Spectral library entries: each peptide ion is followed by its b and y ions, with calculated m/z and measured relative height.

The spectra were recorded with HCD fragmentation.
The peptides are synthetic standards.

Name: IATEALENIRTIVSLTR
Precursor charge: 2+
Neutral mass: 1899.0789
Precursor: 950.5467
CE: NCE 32
[175.119, 999] <y1+>,
[185.128, 337] <b2+>,
[276.167, 162] <y2+>,
[286.176, 162] <b3+>,
[389.251, 50] <y3+>,
[415.219, 175] <b4+>,
[476.283, 237] <y4+>,
[486.256, 312] <b5+>,
[529.838, 62] <y9++>,
[575.351, 200] <y5+>,
[586.859, 624] <y10++>,
[599.340, 87] <b6+>,
[651.380, 62] <y11++>,
[688.435, 75] <y6+>,
[707.922, 87] <y12++>,
[712.909, 75] <b13++>,
[728.383, 112] <b7+>,
[743.441, 849] <y13++>,
[789.483, 325] <y7+>,
[842.425, 125] <b8+>,
[858.486, 137] <y15++>,
[894.005, 62] <y16++>,
[955.509, 62] <b9+>,
[1111.611, 100] <b10+>,
[1325.742, 75] <b12+>,
[1424.811, 125] <b13+>,
[1511.843, 75] <b14+>,
[1624.927, 87] <b15+>,
[1725.974, 162] <b16+>

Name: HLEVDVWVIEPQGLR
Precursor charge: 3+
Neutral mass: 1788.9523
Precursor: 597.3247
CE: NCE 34
[175.119, 100] <y1+>,
[251.150, 110] <b2+>,
[285.672, 150] <y5++>,
[345.224, 60] <y3+>,
[380.193, 60] <b3+>,
[440.222, 60] <b7++>,
[473.283, 60] <y4+>,
[479.261, 80] <b4+>,
[570.336, 999] <y5+>,
[594.288, 280] <b5+>,
[693.357, 529] <b6+>,
[699.378, 360] <y6+>,
[705.891, 40] <y12++>,
[812.462, 639] <y7+>,
[879.436, 390] <b7+>,
[911.531, 200] <y8+>,
[978.504, 190] <b8+>,
[1097.610, 10] <y9+>

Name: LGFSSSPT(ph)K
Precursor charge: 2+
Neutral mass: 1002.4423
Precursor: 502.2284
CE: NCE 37
[147.113, 979] <y1+>,
[171.113, 999] <b2+>,
[425.180, 549] <y3+>,
[512.212, 290] <y4+>,
[599.244, 320] <y5+>,
[686.276, 999] <y6+>,
[833.344, 280] <y7+>,
[890.366, 669] <y8+>

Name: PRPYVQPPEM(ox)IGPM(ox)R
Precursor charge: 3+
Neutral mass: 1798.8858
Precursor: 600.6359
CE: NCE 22
[254.161, 50] <b2+>,
[307.176, 10] <b5++>,
[368.678, 20] <y6++>,
[371.206, 280] <b6++>,
[419.207, 30] <y3+>,
[419.732, 80] <b7++>,
[468.259, 10] <b8++>,
[476.229, 100] <y4+>,
[481.725, 10] <y8++>,
[514.277, 20] <b4+>,
[530.252, 999] <y9++>,
[532.780, 30] <b9++>,
[589.313, 50] <y5+>,
[594.281, 20] <y10++>,
[606.298, 60] <b10++>,
[613.346, 90] <b5+>,
[662.840, 40] <b11++>,
[691.350, 20] <b12++>,
[736.348, 30] <y6+>,
[741.404, 539] <b6+>,
[773.873, 40] <y13++>,
[865.391, 20] <y7+>,
[962.443, 80] <y8+>,
[1059.496, 120] <y9+>

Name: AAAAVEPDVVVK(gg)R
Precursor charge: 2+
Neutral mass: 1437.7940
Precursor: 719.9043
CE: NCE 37
[143.081, 160] <b2+>,
[175.119, 280] <y1+>,
[214.119, 440] <b3+>,
[285.156, 320] <b4+>,
[384.224, 40] <b5+>,
[417.257, 60] <y2+>,
[463.775, 30] <y7++>,
[516.325, 70] <y3+>,
[615.394, 100] <y4+>,
[714.462, 340] <y5+>,
[829.489, 80] <y6+>,
[926.542, 999] <y7+>,
[1055.584, 390] <y8+>,
[1154.653, 190] <y9+>,
[1225.690, 50] <y10+>,
[1296.727, 20] <y11+>

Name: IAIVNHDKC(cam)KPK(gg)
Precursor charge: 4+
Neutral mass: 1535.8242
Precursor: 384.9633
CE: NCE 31
[185.128, 440] <b2+>,
[261.156, 70] <y1+>,
[351.183, 100] <b9+++>,
[358.208, 569] <y2+>,
[387.718, 10] <y5++>,
[413.880, 30] <y9+++>,
[445.232, 20] <y6++>,
[451.575, 20] <y10+++>,
[486.303, 70] <y3+>,
[513.761, 470] <y7++>,
[570.783, 420] <y8++>,
[590.319, 30] <b10++>,
[620.317, 999] <y9++>,
[646.334, 110] <y4+>,
[676.859, 120] <y10++>,
[774.429, 110] <y5+>,
[889.456, 130] <y6+>,
[1026.515, 60] <y7+>

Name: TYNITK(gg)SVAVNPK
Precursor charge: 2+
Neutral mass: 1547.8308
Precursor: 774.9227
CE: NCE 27
[147.113, 40] <y1+>,
[244.166, 330] <y2+>,
[265.118, 220] <b2+>,
[358.208, 370] <y3+>,
[379.161, 529] <b3+>,
[457.277, 100] <y4+>,
[492.245, 160] <b4+>,
[528.314, 250] <y5+>,
[529.304, 140] <y9++>,
[585.846, 120] <y10++>,
[593.293, 80] <b5+>,
[627.382, 140] <y6+>,
[642.867, 470] <y11++>,
[714.414, 509] <y7+>,
[724.399, 60] <y12++>,
[835.431, 70] <b6+>,
[922.463, 40] <b7+>,
[956.552, 340] <y8+>,
[1021.531, 50] <b8+>,
[1057.600, 999] <y9+>,
[1170.684, 270] <y10+>,
[1191.637, 130] <b10+>,
[1284.727, 190] <y11+>,
[1305.680, 80] <b11+>

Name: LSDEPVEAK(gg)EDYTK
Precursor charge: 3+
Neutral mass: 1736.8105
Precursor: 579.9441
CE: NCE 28
[147.113, 50] <y1+>,
[201.123, 140] <b2+>,
[248.160, 70] <y2+>,
[316.150, 30] <b3+>,
[411.224, 50] <y3+>,
[445.193, 70] <b4+>,
[449.219, 30] <y6++>,
[484.738, 70] <y7++>,
[526.251, 70] <y4+>,
[542.246, 40] <b5+>,
[549.259, 20] <y8++>,
[598.793, 30] <y9++>,
[641.314, 50] <b6+>,
[647.320, 999] <y10++>,
[655.293, 150] <y5+>,
[711.841, 70] <y11++>,
[769.354, 140] <y12++>,
[770.357, 70] <b7+>,
[812.870, 440] <y13++>,
[841.394, 20] <b8+>,
[897.431, 130] <y6+>,
[968.468, 220] <y7+>,
[1097.511, 260] <y8+>,
[1196.579, 60] <y9+>,
[1293.632, 100] <y10+>

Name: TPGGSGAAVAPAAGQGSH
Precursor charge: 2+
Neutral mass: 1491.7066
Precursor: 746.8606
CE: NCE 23
[156.077, 200] <y1+>,
[199.108, 80] <b2+>,
[243.109, 60] <y2+>,
[256.129, 30] <b3+>,
[300.130, 120] <y3+>,
[313.151, 70] <b4+>,
[400.183, 120] <b5+>,
[428.189, 40] <y4+>,
[457.204, 50] <b6+>,
[485.210, 160] <y5+>,
[528.241, 240] <b7+>,
[556.247, 100] <y6+>,
[599.278, 290] <b8+>,
[627.284, 40] <y7+>,
[647.810, 90] <y16++>,
[696.337, 410] <y17++>,
[698.347, 559] <b9+>,
[724.337, 999] <y8+>,
[769.384, 450] <b10+>,
[795.374, 859] <y9+>,
[894.443, 330] <y10+>,
[937.474, 30] <b12+>,
[965.480, 310] <y11+>,
[1008.511, 50] <b13+>,
[1036.517, 80] <y12+>,
[1093.538, 140] <y13+>,
[1180.571, 60] <y14+>,
[1193.591, 30] <b15+>,
[1237.592, 30] <y15+>,
[1250.612, 10] <b16+>,
[1294.613, 70] <y16+>,
[1337.644, 60] <b17+>

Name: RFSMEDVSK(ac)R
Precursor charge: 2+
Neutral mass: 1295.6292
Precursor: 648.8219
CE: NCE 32
[175.119, 519] <y1+>,
[531.325, 939] <y4+>,
[646.352, 160] <y5+>,
[651.292, 150] <b5+>,
[766.319, 999] <b6+>,
[865.387, 170] <b7+>,
[952.419, 230] <b8+>,
[993.467, 240] <y8+>,
[1122.525, 180] <b9+>,
[1140.535, 340] <y9+>

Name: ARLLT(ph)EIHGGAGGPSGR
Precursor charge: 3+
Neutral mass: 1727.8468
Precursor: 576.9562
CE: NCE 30
[175.119, 30] <y1+>,
[228.146, 20] <b2+>,
[341.230, 10] <b3+>,
[416.225, 40] <y4+>,
[426.707, 649] <y10++>,
[454.314, 50] <b4+>,
[473.247, 60] <y5+>,
[483.249, 290] <y11++>,
[507.760, 110] <b8++>,
[530.268, 250] <y6+>,
[536.271, 40] <b9++>,
[547.771, 80] <y12++>,
[564.782, 30] <b10++>,
[600.300, 40] <b11++>,
[601.305, 100] <y7+>,
[658.327, 290] <y8+>,
[715.348, 999] <y9+>,
[764.370, 80] <b6+>,
[852.407, 90] <y10+>,
[877.454, 130] <b7+>

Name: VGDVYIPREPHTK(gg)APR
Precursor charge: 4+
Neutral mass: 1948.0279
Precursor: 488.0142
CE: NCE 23
[157.097, 50] <b2+>,
[272.124, 40] <b3+>,
[343.701, 10] <y5++>,
[460.757, 120] <y7++>,
[515.272, 10] <b9++>,
[526.955, 90] <y12+++>,
[559.978, 100] <y13+++>,
[592.313, 20] <b15+++>,
[598.320, 300] <y14+++>,
[617.327, 999] <y15+++>,
[651.855, 110] <y10++>,
[686.394, 10] <y5+>,
[708.397, 30] <y11++>,
[789.929, 50] <y12++>

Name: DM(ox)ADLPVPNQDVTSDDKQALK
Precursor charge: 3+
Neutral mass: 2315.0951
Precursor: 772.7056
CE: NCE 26
[147.113, 10] <y1+>,
[263.070, 290] <b2+>,
[331.234, 10] <y3+>,
[334.107, 100] <b3+>,
[449.134, 370] <b4+>,
[562.218, 160] <b5+>,
[587.388, 30] <y5+>,
[674.341, 10] <y12++>,
[702.414, 20] <y6+>,
[731.363, 20] <y13++>,
[758.339, 30] <b7+>,
[779.889, 999] <y14++>,
[829.423, 50] <y15++>,
[877.950, 899] <y16++>,
[904.473, 20] <y8+>,
[934.492, 180] <y17++>,
[992.005, 80] <y18++>,
[1005.521, 50] <y9+>,
[1027.524, 150] <y19++>,
[1104.589, 20] <y10+>,
[1219.616, 20] <y11+>,
[1558.771, 50] <y14+>

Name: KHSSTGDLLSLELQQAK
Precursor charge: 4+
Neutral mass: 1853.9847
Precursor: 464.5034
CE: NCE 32
[147.113, 200] <y1+>,
[177.100, 20] <b3++>,
[200.103, 50] <b6+++>,
[218.150, 160] <y2+>,
[237.637, 20] <y4++>,
[266.161, 60] <b2+>,
[294.179, 120] <y5++>,
[342.845, 30] <b10+++>,
[346.208, 300] <y3+>,
[357.164, 380] <b7++>,
[413.706, 549] <b8++>,
[415.243, 30] <y7++>,
[440.225, 80] <b4+>,
[461.249, 50] <b13+++>,
[470.248, 280] <b9++>,
[474.267, 460] <y4+>,
[513.764, 410] <b10++>,
[541.273, 20] <b5+>,
[546.621, 30] <b15+++>,
[570.306, 130] <b11++>,
[587.351, 999] <y5+>,
[634.828, 110] <b12++>,
[713.321, 460] <b7+>,
[716.394, 769] <y6+>,
[826.405, 579] <b8+>,
[829.478, 130] <y7+>,
[916.510, 110] <y8+>,
[939.489, 130] <b9+>,
[1026.521, 170] <b10+>,
[1139.605, 20] <b11+>,
[1268.648, 10] <b12+>